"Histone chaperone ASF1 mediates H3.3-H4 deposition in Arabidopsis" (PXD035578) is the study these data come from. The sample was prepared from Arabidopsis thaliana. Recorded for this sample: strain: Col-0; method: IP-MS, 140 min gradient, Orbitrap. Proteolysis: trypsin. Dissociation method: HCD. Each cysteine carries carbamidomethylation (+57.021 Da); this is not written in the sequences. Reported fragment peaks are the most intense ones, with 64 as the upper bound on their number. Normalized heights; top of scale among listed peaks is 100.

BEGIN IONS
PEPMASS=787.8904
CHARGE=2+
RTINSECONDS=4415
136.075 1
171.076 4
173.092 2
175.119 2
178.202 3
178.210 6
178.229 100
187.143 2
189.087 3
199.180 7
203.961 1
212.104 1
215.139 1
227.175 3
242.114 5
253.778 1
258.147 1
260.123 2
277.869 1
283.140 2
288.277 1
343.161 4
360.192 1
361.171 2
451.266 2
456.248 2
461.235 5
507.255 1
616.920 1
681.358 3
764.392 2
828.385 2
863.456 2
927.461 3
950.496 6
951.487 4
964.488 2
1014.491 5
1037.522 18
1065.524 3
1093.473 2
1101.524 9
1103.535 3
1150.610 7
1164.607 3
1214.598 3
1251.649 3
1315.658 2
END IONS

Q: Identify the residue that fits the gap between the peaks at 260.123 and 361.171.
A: Gap 101.048: threonine (T), residue mass 101.048.

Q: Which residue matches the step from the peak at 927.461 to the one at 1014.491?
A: Gap 87.030: serine (S), residue mass 87.032.

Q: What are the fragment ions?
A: [(175.12, "y1+ +R"), (451.27, "y3+ +LY"), (681.36, "y5+ +TE"), (828.39, "y6+ +M[+15.9949]"), (927.46, "y7+ +V"), (1014.49, "y8+ +S"), (1101.52, "y9+ +S"), (1214.60, "y10+ +L"), (1315.66, "y11+ +T"), (189.09, "b2+ +TS"), (260.12, "b3+ +A"), (361.17, "b4+ +T"), (764.39, "y6-CH4SO+"), (863.46, "y7-CH4SO+"), (950.50, "y8-CH4SO+"), (1037.52, "y9-CH4SO+"), (1150.61, "y10-CH4SO+"), (1251.65, "y11-CH4SO+"), (171.08, "b2-H2O+"), (242.11, "b3-H2O+"), (343.16, "b4-H2O+"), (456.25, "b5-H2O+"), (136.08, "imm Y")]

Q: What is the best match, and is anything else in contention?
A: TSATLSSVM[+15.9949]TELYR
Confidence in the match: 99%